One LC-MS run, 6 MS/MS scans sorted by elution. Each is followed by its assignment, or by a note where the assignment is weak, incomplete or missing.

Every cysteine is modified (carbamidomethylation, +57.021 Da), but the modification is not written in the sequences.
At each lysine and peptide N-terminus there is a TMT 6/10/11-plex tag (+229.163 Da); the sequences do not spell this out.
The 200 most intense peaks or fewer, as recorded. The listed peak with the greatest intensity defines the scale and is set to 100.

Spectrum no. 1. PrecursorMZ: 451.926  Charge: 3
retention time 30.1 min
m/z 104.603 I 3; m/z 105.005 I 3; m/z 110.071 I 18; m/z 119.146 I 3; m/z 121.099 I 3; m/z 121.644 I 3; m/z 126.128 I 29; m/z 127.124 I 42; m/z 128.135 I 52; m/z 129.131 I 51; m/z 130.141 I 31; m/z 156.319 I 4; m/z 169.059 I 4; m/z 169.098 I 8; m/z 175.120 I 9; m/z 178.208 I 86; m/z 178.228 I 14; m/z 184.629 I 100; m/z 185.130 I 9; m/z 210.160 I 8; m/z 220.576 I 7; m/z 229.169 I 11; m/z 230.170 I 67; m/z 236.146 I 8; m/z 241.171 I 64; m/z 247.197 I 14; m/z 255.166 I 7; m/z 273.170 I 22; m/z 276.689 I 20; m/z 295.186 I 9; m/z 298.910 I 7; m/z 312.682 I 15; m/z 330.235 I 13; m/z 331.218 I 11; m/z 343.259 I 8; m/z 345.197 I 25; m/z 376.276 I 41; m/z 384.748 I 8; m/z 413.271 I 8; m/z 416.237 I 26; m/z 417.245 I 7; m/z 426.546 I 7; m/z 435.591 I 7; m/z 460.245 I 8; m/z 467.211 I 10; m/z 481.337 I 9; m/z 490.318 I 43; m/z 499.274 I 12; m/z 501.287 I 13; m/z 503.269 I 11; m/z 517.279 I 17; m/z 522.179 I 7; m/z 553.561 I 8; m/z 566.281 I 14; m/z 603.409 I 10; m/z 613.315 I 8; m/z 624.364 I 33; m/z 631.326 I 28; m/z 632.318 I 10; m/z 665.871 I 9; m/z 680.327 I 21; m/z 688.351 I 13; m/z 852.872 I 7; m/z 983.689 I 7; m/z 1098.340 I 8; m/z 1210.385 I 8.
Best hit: LICNTM[Oxidation]K, moderate, 75% or another sequence or form, very low, 25%
Marked peaks: 230.17 whole tag, 128.14 tag reporter, 129.13 tag reporter, 127.12 tag reporter, 376.28 y1, 624.36 y3, 130.14 tag reporter, 126.13 tag reporter, 312.68 y3²⁺, 343.26 b1

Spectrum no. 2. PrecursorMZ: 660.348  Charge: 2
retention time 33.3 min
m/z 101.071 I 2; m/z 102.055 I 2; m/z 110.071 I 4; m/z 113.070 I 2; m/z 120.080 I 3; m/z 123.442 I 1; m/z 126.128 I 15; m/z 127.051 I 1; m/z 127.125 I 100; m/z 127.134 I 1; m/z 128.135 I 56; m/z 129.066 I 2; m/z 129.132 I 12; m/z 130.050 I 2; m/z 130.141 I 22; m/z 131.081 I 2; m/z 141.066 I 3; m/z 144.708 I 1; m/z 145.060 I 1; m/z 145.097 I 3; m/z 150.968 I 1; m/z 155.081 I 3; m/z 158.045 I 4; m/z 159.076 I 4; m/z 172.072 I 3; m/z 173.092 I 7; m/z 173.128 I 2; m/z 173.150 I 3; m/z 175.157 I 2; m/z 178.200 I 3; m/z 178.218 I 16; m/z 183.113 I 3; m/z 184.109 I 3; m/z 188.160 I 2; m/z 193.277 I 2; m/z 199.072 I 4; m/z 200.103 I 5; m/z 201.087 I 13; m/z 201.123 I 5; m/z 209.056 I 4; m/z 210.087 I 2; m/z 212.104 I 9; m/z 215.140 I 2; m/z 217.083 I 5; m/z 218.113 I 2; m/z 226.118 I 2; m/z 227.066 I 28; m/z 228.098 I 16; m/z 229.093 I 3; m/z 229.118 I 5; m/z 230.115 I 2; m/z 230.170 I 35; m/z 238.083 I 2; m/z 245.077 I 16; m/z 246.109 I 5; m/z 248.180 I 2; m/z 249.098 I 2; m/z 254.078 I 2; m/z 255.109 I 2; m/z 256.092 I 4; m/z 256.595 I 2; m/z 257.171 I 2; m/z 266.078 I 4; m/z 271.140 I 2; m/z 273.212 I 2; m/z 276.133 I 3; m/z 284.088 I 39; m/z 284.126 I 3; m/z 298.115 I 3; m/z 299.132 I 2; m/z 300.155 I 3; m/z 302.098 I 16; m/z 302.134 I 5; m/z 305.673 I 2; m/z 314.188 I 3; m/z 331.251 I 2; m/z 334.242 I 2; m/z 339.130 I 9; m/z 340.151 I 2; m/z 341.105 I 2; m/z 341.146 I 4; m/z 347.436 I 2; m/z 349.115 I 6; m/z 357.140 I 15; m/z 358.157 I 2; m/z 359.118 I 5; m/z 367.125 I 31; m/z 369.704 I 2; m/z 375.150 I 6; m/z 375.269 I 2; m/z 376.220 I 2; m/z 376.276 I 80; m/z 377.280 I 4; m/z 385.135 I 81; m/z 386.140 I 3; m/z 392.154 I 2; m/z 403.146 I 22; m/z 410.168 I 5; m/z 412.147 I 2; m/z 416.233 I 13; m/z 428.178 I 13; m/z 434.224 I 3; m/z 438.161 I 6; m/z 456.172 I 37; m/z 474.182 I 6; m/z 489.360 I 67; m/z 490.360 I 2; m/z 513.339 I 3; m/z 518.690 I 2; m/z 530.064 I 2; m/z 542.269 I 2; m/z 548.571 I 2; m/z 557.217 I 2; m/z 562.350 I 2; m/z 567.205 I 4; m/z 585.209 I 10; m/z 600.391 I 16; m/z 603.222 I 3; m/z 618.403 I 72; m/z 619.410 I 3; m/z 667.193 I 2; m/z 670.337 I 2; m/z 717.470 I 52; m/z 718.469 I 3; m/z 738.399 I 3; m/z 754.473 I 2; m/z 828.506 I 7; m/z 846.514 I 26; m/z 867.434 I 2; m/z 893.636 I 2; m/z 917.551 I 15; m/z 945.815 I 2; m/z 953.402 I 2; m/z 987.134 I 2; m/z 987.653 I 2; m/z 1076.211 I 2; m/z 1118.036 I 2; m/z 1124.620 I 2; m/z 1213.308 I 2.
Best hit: none found

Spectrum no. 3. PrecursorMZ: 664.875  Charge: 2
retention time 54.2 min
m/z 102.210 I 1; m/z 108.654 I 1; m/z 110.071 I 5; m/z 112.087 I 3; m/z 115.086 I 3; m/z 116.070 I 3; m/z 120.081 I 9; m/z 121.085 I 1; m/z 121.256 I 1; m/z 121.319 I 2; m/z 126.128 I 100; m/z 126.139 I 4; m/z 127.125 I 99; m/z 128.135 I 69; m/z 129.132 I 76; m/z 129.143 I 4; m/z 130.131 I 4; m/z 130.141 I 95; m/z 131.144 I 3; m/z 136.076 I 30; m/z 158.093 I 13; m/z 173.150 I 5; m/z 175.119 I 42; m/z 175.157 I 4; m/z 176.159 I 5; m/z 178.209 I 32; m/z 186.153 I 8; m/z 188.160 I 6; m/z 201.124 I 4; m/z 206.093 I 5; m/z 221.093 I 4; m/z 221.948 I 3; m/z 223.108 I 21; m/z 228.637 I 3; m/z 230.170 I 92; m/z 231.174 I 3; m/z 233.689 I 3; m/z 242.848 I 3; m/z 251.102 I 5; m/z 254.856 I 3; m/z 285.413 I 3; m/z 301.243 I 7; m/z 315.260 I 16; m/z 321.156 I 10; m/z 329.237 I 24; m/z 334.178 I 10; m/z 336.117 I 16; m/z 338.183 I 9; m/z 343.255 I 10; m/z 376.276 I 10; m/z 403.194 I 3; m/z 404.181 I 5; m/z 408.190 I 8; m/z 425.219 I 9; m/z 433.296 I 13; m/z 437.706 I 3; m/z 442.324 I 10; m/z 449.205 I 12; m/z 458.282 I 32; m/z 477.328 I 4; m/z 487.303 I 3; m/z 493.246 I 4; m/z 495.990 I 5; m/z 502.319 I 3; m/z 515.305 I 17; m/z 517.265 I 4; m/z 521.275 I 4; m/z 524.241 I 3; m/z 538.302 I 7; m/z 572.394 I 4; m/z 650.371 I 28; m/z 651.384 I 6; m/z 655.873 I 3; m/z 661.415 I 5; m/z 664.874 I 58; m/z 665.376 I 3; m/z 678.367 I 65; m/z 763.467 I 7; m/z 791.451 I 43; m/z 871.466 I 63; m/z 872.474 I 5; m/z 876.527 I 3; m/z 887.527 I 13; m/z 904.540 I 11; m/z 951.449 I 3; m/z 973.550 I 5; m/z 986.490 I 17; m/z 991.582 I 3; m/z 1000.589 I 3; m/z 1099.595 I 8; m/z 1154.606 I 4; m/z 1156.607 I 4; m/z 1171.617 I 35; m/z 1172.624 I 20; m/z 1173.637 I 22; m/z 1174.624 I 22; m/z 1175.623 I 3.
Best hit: IDGYIISYR, very high, 99%
Mods: only the fixed ones | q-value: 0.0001
Marked peaks: 126.13 tag reporter, 127.13 tag reporter, 130.14 tag reporter, 230.17 whole tag, 129.13 tag reporter, 128.14 tag reporter, 678.37 b4, 871.47 y7, 664.87 precursor²⁺, 791.45 b5, 175.12 y1, 458.28 b2, 136.08 immonium Y, 650.37 a4, 223.11 internal-SY-CO, 986.49 y8, 515.31 b3, 315.26 a1, 158.09 y1-NH3, 449.21 internal-DGYI, 904.54 b6, 343.26 b1, 321.16 y2-NH3, 334.18 internal-GYI, 425.22 y3, 338.18 y2, 408.19 y3-NH3, 538.30 y4, 651.38 y5, 872.47 y7 M+1, 973.55 b7-H2O, 251.10 internal-SY, 130.13 tag reporter, 129.14 tag reporter, 521.28 y4-NH3, 221.09 internal-GY, 201.12 internal-IS, 655.87 precursor-H2O²⁺, 665.38 precursor²⁺ M+1, 231.17 whole tag M+1, 112.09 immonium R-NH3, 487.30 a3, 991.58 b7, 131.14 tag reporter

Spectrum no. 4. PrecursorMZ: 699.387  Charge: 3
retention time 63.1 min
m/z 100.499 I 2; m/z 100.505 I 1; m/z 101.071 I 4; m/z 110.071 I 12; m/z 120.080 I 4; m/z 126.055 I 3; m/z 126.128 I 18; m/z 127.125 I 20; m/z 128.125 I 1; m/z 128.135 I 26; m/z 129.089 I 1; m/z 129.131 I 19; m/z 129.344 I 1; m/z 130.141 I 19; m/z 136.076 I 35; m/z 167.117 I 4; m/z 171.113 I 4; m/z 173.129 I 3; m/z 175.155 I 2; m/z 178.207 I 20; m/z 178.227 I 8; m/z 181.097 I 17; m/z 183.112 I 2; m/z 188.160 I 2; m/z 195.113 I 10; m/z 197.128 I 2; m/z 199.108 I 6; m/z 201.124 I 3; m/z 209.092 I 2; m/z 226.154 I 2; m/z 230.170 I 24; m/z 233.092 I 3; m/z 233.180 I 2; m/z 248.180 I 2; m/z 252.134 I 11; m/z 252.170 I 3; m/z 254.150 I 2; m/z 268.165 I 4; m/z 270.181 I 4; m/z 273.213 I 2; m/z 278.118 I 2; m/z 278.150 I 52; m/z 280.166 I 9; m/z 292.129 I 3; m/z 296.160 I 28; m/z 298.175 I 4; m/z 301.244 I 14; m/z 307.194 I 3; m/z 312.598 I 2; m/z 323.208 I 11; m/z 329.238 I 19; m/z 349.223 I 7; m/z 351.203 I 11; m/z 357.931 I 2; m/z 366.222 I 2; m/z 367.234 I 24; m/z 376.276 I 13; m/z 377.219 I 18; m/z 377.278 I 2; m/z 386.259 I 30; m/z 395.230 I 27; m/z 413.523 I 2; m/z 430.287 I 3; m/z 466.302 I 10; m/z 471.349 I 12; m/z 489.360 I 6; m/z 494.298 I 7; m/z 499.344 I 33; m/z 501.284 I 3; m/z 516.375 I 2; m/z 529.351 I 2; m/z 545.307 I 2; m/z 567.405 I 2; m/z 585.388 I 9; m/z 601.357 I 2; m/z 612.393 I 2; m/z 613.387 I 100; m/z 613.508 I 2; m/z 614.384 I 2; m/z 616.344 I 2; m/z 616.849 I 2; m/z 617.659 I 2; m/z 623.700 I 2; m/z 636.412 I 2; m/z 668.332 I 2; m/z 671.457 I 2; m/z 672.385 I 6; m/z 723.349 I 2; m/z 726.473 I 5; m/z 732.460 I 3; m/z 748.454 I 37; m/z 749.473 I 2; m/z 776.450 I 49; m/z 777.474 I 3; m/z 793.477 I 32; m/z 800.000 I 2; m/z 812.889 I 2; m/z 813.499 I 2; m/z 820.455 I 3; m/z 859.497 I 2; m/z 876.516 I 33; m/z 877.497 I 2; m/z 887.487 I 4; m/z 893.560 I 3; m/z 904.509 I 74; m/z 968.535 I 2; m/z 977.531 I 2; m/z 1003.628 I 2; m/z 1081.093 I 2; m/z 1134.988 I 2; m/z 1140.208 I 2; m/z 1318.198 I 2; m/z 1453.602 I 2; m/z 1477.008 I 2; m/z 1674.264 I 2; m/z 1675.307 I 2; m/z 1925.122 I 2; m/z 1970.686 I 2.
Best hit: VTNGAFTGEISPGM[Oxidation]IK, high, 90%
Mods: oxidation on M14 | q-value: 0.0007
Marked peaks: 128.14 tag reporter, 230.17 whole tag, 127.13 tag reporter, 329.24 b1, 130.14 tag reporter, 129.13 tag reporter, 126.13 tag reporter, 301.24 a1, 376.28 y1, 471.35 y2-H2O, 489.36 y2, 672.39 b5, 726.47 y5-CH4SO, 120.08 immonium F, 430.29 b2, 813.50 y6-CH4SO, 377.28 y1 M+1, 977.53 b8, 859.50 y6-H2O, 601.36 b4, 877.50 y6, 128.13 tag reporter

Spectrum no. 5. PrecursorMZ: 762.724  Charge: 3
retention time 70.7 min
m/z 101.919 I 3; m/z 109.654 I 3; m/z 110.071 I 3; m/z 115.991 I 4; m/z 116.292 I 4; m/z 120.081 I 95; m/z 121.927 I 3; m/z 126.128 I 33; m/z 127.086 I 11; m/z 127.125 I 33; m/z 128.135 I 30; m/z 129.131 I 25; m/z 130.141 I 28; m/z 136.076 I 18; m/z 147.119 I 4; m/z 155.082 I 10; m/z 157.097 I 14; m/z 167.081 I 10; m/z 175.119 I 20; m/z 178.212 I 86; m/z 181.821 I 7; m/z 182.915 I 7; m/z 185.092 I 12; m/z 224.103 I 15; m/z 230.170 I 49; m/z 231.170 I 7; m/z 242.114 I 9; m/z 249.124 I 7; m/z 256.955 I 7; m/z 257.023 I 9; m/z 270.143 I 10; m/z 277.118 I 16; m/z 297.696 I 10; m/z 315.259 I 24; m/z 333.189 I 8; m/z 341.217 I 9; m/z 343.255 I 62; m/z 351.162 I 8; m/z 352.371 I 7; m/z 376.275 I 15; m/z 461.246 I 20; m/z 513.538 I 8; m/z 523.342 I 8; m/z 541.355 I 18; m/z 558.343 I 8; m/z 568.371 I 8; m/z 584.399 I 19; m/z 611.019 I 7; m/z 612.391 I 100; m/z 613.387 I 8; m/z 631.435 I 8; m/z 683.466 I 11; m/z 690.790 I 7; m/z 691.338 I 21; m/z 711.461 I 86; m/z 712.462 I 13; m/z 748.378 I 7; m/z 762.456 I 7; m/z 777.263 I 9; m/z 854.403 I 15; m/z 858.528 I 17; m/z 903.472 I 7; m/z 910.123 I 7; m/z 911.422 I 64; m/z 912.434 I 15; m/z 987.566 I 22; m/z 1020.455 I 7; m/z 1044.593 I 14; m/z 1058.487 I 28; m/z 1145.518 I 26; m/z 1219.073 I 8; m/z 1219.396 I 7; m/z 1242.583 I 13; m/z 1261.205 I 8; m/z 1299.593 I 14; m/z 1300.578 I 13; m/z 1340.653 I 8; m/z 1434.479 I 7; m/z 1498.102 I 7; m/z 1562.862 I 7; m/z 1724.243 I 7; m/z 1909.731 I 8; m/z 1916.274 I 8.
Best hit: LPTAVFEGPSFGYTEQSAR, very high, 99%
Mods: only the fixed ones | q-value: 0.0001
Marked peaks: 612.39 b4, 120.08 immonium F, 711.46 b5, 911.42 y8, 343.26 b1, 230.17 whole tag, 126.13 tag reporter, 127.13 tag reporter, 128.14 tag reporter, 130.14 tag reporter, 1058.49 y9, 1145.52 y10, 129.13 tag reporter, 315.26 a1, 987.57 b7, 691.34 y6, 175.12 y1, 461.25 y4, 584.40 a4, 136.08 immonium Y, 541.36 b3, 858.53 b6, 277.12 internal-FE, 224.10 internal-GPS-H2O, 854.40 y7, 1299.59 y12, 157.10 internal-PS-CO, 1044.59 b8, 1242.58 y11, 712.46 b5 M+1, 185.09 internal-PS, 127.09 internal-GP-CO, 683.47 a5, 270.14 internal-PTA, 155.08 internal-GP, 167.08 internal-PS-H2O, 242.11 internal-GPS, 333.19 y3, 523.34 b3-H2O, 249.12 internal-FE-CO

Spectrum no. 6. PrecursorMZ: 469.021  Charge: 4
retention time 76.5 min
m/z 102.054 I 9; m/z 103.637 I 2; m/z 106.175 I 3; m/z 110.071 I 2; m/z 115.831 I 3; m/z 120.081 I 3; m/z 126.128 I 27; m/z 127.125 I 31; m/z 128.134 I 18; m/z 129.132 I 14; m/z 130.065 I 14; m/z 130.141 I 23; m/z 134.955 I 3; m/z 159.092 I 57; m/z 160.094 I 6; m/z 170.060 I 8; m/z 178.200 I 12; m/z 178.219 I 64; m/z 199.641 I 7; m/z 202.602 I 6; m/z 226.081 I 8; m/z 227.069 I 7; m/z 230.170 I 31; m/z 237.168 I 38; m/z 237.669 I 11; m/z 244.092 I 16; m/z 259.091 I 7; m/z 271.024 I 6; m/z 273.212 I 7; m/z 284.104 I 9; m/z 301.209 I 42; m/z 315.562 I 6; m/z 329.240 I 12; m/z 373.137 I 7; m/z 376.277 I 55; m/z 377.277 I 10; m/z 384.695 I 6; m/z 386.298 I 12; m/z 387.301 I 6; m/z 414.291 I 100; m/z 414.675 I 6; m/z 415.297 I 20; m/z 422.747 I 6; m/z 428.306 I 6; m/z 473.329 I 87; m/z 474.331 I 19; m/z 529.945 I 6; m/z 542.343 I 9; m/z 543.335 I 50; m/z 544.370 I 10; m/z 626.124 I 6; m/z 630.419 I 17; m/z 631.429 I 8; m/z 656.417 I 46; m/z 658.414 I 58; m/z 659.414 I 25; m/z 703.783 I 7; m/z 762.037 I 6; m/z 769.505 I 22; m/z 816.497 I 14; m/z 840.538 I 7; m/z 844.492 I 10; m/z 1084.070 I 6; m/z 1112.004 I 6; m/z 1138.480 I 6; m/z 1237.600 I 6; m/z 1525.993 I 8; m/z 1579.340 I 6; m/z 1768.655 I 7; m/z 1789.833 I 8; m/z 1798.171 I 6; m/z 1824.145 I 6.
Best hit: ALPFWNEEIAPK, very high, 99%
Mods: only the fixed ones | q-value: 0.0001
Marked peaks: 414.29 b2, 473.33 y2, 658.41 b4, 159.09 immonium W, 376.28 y1, 301.21 b1, 237.17 y2²⁺, 230.17 whole tag, 127.13 tag reporter, 126.13 tag reporter, 659.41 b4 M+1, 130.14 tag reporter, 415.30 b2 M+1, 474.33 y2 M+1, 128.13 tag reporter, 630.42 a4, 244.09 internal-NE, 816.50 a5, 129.13 tag reporter, 386.30 a2, 237.67 y2²⁺ M+1, 844.49 b5, 377.28 y1 M+1, 544.37 y3, 102.05 immonium E, 226.08 internal-NE-H2O, 259.09 internal-EE, 273.21 a1, 373.14 internal-NEE, 387.30 a2 M+1, 160.09 immonium W M+1, 120.08 immonium F

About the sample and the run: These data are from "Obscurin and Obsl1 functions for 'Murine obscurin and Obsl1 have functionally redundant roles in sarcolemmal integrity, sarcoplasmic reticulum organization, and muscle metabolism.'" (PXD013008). The sample material stems from Mus musculus. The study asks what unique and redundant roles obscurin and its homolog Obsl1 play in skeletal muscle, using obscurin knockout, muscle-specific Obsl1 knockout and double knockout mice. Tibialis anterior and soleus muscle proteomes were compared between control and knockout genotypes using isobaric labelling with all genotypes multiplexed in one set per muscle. Protease used: trypsin. Fragment spectra were generated by HCD and measured on LTQ Orbitrap Elite.